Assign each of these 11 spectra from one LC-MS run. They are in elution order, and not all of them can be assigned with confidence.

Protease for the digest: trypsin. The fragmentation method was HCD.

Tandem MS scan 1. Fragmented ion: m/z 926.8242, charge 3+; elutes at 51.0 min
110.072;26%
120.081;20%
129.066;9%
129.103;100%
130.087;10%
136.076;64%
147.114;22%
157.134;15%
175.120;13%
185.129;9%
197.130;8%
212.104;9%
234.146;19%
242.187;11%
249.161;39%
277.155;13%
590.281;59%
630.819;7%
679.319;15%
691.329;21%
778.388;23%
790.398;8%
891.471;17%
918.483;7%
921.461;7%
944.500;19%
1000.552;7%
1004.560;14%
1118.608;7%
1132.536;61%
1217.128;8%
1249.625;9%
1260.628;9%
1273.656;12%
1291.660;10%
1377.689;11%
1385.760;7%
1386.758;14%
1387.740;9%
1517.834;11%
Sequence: ALNDQHVLLEGTLLKPNMVTPGSDSK at M+1
Estimated confidence: 0.99
Other candidates: none
Calculated mass: 2776.4429 Da
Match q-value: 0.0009
Explained peaks:
129.103,y1-H2O
1132.536,y11
590.281,y6
110.072,immonium H
778.388,b7
147.114,y1
691.329,y7
234.146,y2
891.471,b8
157.134,a2
679.319,b6
1004.560,b9
1273.656,b12-H2O
1517.834,b14
242.187,internal LK
130.087,y1-NH3
1291.660,b12
1260.628,y12
1387.740,b13-NH3
185.129,b2
212.104,internal PN
790.398,y8
1118.608,y21^2
1000.552,y19^2
630.819,y12^2

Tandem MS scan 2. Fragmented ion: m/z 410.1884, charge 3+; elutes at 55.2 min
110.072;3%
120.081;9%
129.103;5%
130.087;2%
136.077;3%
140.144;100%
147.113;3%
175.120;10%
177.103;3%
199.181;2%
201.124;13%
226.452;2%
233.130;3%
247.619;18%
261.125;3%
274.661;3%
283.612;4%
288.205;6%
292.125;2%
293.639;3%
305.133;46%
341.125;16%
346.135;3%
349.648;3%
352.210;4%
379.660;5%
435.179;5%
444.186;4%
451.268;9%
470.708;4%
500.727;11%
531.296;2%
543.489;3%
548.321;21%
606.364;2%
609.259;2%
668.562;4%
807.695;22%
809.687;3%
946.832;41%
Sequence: DLLEGDPYLR, carrying a calcium ion in place of two protons (+37.947 Da) at an undetermined site
Estimated confidence: 0.90
Other candidates: none
Explained peaks:
548.321,y4
201.124,a2
500.727,y8^2
175.120,y1
451.268,y3
288.205,y2
435.179,y7-H2O^2
444.186,y7^2
274.661,y4^2
136.077,immonium Y
531.296,y4-NH3

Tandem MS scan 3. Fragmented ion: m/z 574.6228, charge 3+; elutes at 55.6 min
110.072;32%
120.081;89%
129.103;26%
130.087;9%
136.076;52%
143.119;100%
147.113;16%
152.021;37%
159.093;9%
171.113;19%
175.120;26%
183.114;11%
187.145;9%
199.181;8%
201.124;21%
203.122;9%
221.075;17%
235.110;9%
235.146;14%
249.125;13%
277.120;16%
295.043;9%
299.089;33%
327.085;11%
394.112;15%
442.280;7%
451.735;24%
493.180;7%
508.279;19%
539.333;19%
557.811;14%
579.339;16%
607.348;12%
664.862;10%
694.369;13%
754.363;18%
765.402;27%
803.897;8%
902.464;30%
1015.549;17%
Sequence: PMVVETFSEYPPLGR
Estimated confidence: 0.50
Other candidates: PM(ox)VVETFAEYPPLGR (0.10)
The evidence is split between these peptides.
Explained peaks, assuming the first:
120.081,immonium F
136.076,immonium Y
175.120,y1
539.333,y5
803.897,y14-H2O^2
442.280,y4

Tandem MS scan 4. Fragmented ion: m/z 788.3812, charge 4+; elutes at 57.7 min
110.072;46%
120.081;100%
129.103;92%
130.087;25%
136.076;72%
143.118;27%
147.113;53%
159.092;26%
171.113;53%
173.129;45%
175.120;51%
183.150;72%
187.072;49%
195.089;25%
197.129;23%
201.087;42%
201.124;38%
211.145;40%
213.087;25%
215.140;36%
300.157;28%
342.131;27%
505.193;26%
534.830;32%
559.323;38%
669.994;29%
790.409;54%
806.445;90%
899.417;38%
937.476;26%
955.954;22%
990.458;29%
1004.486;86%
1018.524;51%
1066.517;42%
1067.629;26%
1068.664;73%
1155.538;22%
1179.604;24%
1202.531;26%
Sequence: LGASLESIAN(deam)GEPLEDFGHGHPDPNLTYAK
Estimated confidence: 0.50
Other candidates: none
Explained peaks:
120.081,immonium F
129.103,y1-H2O
806.445,y7
1004.486,y18^2
136.076,immonium Y
183.150,internal PL-CO
171.113,b2
147.113,y1
1018.524,y9
187.072,internal AN(deam)
110.072,immonium H
211.145,internal PL
201.124,y2-NH3
899.417,y16^2
215.140,internal LT
669.994,y18^3
300.157,internal IAN(deam)
143.118,a2
195.089,internal GH
130.087,y1-NH3
213.087,internal PD
197.129,internal LT-H2O
955.954,y17^2

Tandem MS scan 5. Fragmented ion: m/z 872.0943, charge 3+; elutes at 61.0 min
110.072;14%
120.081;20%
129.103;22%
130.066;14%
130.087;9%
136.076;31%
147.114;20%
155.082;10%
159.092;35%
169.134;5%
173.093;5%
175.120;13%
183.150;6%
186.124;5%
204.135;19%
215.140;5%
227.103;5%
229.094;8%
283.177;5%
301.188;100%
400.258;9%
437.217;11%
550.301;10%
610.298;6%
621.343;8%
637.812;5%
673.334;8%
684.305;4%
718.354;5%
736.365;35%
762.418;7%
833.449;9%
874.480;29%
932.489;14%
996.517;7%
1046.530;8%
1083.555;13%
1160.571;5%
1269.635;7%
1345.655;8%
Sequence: LADHLADPVNNNAWSYATNFVPGK
Estimated confidence: 0.99
Other candidates: none
Calculated mass: 2613.2612 Da
Mass error: -0.0 ppm
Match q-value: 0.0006
Explained peaks:
301.188,y3
736.365,b7
159.092,immonium W
136.076,immonium Y
129.103,y1-H2O
147.114,y1
120.081,immonium F
204.135,y2
932.489,b9
110.072,immonium H
1083.555,y10
437.217,b4
550.301,b5
155.082,internal PG
130.087,y1-NH3
400.258,y4
833.449,y8
621.343,b6
1345.655,b13
1046.530,b10
673.334,b13^2
229.094,internal NN
762.418,y7
996.517,y9
1269.635,y11
610.298,internal PVNNNA
718.354,b7-H2O
637.812,b12^2
173.093,internal AT
1160.571,b11
283.177,y3-H2O
186.124,y2-H2O

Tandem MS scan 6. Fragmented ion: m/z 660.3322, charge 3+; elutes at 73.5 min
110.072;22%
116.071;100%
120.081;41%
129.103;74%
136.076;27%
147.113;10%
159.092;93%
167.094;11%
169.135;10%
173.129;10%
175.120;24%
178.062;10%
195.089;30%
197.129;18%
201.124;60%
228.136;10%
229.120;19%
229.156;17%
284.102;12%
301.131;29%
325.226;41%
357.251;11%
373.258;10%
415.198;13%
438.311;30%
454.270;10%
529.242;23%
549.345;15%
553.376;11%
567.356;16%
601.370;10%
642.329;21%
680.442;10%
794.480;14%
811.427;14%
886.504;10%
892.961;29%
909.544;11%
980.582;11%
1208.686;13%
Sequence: GHYTEGAELIDAVLDVVR and a sodium ion in place of a proton (+21.982 Da), position not fixed by the fragments
Estimated confidence: 0.40
Other candidates: none
Explained peaks:
195.089,b2
892.961,y16^2
136.076,immonium Y
175.120,y1
110.072,immonium H
811.427,y15^2
167.094,a2
886.504,y8
601.370,y5
373.258,y3

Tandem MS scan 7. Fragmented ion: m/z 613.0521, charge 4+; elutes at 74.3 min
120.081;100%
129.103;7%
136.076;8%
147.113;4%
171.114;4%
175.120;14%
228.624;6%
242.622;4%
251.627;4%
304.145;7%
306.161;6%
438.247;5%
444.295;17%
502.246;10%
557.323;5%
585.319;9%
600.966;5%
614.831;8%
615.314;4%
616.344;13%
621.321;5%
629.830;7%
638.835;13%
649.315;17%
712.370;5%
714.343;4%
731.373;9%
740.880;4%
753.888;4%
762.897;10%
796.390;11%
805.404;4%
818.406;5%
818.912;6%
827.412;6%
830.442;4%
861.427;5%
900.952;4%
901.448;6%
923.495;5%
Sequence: none found

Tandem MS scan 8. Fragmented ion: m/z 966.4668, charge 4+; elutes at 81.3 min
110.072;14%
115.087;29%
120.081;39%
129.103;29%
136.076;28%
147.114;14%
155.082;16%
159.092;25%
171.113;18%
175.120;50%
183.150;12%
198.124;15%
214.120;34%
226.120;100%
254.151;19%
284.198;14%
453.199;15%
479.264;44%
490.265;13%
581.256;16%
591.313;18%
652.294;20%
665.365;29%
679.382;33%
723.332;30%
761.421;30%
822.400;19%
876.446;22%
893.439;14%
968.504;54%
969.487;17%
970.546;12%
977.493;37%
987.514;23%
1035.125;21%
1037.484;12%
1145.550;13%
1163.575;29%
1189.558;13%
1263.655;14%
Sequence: VSPQPGVPPEEAGAAVAAESSTGTWTTVWTDGLTSLDR with a sodium ion in place of a proton (+21.982 Da); the site is not settled
Estimated confidence: 0.40
Other candidates: none
Explained peaks:
175.120,y1
479.264,internal PQPGV
977.493,y9
761.421,y7
665.365,b7
1163.575,y10
159.092,immonium W
876.446,y8
254.151,internal PGV
591.313,y5
581.256,internal PPEEAG
453.199,internal PPEE
490.265,y4

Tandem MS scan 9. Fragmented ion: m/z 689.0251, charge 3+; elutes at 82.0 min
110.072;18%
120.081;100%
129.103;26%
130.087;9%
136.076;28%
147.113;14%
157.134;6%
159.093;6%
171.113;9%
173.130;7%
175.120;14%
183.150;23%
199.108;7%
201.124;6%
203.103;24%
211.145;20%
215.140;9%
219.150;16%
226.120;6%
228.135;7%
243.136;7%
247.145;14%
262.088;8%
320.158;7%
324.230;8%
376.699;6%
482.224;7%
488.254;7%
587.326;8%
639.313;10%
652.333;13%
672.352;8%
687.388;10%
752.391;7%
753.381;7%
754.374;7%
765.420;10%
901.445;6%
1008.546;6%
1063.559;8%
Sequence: NM(ox)IIVPEMIGSVIGIYN(deam)GK
Estimated confidence: 0.85
Other candidates: none
Calculated mass: 2064.0635 Da
Mass error: -4.9 ppm
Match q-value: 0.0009
Explained peaks:
136.076,immonium Y
129.103,y1-H2O
147.113,y1
652.333,y6
765.420,y7
130.087,y1-NH3
587.326,b5
262.088,b2
488.254,b4
482.224,y4
1008.546,y10

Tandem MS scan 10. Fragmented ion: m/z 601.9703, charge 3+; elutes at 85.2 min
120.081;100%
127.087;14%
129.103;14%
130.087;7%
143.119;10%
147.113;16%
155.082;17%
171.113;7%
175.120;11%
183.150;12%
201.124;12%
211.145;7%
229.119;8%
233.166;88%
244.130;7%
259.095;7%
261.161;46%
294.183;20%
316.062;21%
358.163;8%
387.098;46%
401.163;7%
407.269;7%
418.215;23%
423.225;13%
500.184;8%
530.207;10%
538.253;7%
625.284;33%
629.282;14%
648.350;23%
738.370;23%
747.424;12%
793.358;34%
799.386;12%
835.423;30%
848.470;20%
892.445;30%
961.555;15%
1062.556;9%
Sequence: N(deam)GVEEVLGLGPLSDFEK
Estimated confidence: 0.95
Other candidates: none
Calculated mass: 1802.8938 Da
Mass error: -2.6 ppm
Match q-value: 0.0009
Explained peaks:
120.081,immonium F
625.284,y5
835.423,y7
892.445,y8
418.215,y7^2
738.370,y6
155.082,internal GP
147.113,y1
129.103,y1-H2O
127.087,internal GP-CO
629.282,b6
423.225,y3
799.386,b8
201.124,internal LS
183.150,internal PL-CO
530.207,b5
143.119,internal LG-CO
1062.556,y10
229.119,internal VE
358.163,internal VEE
171.113,internal LG
130.087,y1-NH3
211.145,internal PL
259.095,internal EE
244.130,a3
538.253,y4

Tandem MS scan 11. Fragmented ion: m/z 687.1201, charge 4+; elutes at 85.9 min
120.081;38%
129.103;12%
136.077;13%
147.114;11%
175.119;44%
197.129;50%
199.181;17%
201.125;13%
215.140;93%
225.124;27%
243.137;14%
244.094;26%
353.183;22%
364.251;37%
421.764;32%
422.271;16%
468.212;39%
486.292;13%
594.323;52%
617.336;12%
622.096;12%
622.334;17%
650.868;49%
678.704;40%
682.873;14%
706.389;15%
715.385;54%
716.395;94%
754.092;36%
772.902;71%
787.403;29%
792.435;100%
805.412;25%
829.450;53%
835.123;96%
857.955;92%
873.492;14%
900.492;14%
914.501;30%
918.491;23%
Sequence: none found